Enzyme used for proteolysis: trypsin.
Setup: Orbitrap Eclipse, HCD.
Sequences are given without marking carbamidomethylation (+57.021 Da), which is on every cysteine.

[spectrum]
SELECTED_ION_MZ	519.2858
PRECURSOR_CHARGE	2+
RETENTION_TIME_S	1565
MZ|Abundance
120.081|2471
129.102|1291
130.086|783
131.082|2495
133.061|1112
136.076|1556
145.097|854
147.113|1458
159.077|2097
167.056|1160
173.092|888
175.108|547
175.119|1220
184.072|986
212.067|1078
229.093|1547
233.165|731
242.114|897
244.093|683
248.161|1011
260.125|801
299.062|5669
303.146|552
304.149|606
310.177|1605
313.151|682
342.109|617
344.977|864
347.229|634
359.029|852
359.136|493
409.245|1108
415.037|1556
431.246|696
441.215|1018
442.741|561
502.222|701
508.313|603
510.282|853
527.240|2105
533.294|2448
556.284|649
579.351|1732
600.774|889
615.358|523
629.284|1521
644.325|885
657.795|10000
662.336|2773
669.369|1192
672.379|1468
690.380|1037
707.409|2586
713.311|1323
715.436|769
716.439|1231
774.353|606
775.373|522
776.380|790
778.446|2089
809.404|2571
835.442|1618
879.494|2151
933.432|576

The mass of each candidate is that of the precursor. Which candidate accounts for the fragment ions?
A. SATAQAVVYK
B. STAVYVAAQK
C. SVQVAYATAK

SATAQAVVYK (A).

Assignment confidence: very high
Ions assigned:
mz,ion
147.113,y1
310.177,y2
409.245,y3
508.313,y4
579.351,y5
707.409,y6
778.446,y7
879.494,y8
159.077,b2
260.125,b3
129.102,y1-H2O
130.086,y1-NH3
690.380,y6-NH3
431.246,y8-H2O++
242.114,b3-H2O
313.151,b4-H2O
131.082,a2
510.282,parent-H2O++
136.076,imm Y